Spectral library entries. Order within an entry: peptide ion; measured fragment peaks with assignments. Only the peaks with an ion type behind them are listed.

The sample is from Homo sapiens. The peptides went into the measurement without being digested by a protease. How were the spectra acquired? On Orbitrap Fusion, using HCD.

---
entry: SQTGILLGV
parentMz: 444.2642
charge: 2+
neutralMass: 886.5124
masses: [86.096,101.071,118.086,143.118,157.097,159.076,171.113,175.108,199.181,216.098,227.175,254.150,272.161,284.197,288.192,299.135,317.146,356.156,374.167,385.245,401.276,459.256,469.240,487.251,572.340,582.325,600.335,685.424,695.408,713.418,752.428,770.439]
heights: [1.00,0.04,0.46,0.05,0.08,0.03,0.11,0.85,0.15,0.18,0.18,0.03,0.13,0.06,0.15,0.04,0.04,0.13,0.08,0.05,0.33,0.10,0.19,0.29,0.04,0.17,0.20,0.04,0.16,0.18,0.06,0.12]
annotation: ["L/I immonium","Q immonium","y1+","int(GI-CO)","y2-H2O+","int(TG)","int(GI)","y2+","int(IL-CO)","b2+","int(IL)","int(TGI-H2O)","int(TGI)","int(GIL)","y3+","b3-H2O+","b3+","b4-H2O+","b4+","int(TGIL)","y4+","a5+","b5-H2O+","b5+","a6+","b6-H2O+","b6+","a7+","b7-H2O+","b7+","b8-H2O+","b8+"]
Estimated confidence: almost certain

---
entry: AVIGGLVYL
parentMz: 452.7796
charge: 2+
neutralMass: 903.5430
masses: [86.096,132.102,136.076,143.118,171.113,185.165,213.160,228.135,235.144,263.139,270.181,284.197,295.166,313.224,327.203,341.219,370.245,394.234,398.240,483.330,511.324,582.398,610.393,621.361,734.445,745.462,773.456]
heights: [0.70,0.46,1.00,0.34,0.24,0.03,0.02,0.25,0.04,0.03,0.03,0.04,0.40,0.09,0.13,0.07,0.05,0.03,0.13,0.07,0.18,0.07,0.30,0.02,0.12,0.03,0.19]
annotation: ["L/I immonium","y1+","Y immonium","a2+","b2+","int(VI-CO)","int(VI)","int(IGG)","int(VY-CO)","int(VY)","int(VIG)","b3+","y2+","a4+","int(VIGG)","b4+","a5+","y3+","b5+","a6+","b6+","a7+","b7+","y6+","y7+","a8+","b8+"]
Estimated confidence: almost certain

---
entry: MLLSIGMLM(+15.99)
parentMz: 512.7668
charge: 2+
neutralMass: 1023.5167
masses: [86.096,104.053,143.118,166.053,171.113,173.128,201.123,215.139,217.137,245.132,258.145,279.137,302.152,358.217,467.199,503.759,540.320,580.285,667.315,728.383,746.396,780.399]
heights: [1.00,0.14,0.08,0.57,0.05,0.15,0.12,0.14,0.31,0.15,0.08,0.29,0.04,0.08,0.17,0.05,0.08,0.06,0.07,0.06,0.06,0.06]
annotation: ["L/I immonium","M immonium","int(IG-CO)","y1+","int(IG)","int(LS-CO)","int(LS)","y2-CH4SO+","a2+","b2+","int(SIG)","y2+","int(IGM)","b3+","y4+","prec-H2O++","b5-H2O+","y5+","y6+","b7-H2O+","b7+","y7+"]
Estimated confidence: almost certain

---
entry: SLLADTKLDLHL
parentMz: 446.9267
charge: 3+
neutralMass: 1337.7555
masses: [110.071,157.133,173.128,185.128,201.123,217.082,230.150,251.150,269.161,300.156,314.208,366.177,380.221,382.245,401.203,417.915,420.253,458.261,477.767,479.262,497.272,500.272,504.280,513.286,560.824,569.828,610.357,626.370,738.451,839.501,954.525,1025.560]
heights: [0.21,0.06,0.77,0.05,0.25,0.02,0.03,0.07,0.12,0.03,0.04,0.02,0.02,0.08,0.02,0.02,0.12,0.03,0.06,0.02,0.04,0.02,0.07,0.26,0.02,1.00,0.08,0.02,0.03,0.03,0.04,0.02]
annotation: ["H immonium","int(LA-CO)","a2+","int(LA)","b2+","int(DT)","int(TK)","y2-H2O+","y2+","int(LAD)","b3+","int(DLH)","y10+++","y3+","int(LADT)","y11+++","y7++","int(DTKL)","y8++","b9++","y4+","b5+","y9-H2O++","y9++","y10-H2O++","y10++","y5+","y11++","y6+","y7+","y8+","y9+"]
Estimated confidence: almost certain

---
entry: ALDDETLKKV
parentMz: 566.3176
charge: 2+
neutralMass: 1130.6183
masses: [84.045,84.081,86.097,102.055,157.135,185.130,246.183,300.158,346.128,360.106,374.279,461.155,474.260,507.781,530.803,544.225,588.414,832.486,929.503,947.512]
heights: [0.13,0.23,1.00,0.14,0.68,0.17,0.12,0.06,0.05,0.05,0.08,0.06,0.08,0.04,0.06,0.09,0.04,0.09,0.04,0.36]
annotation: ["E-H2O immonium","K-NH3 immonium","L/I immonium","E immonium","a2+","b2+","y2+","b3+","int(DET)","int(DDE)","y3+","int(DDET)","y8++","b9++","y9++","b5+","y5+","y7+","y8-H2O+","y8+"]
Estimated confidence: almost certain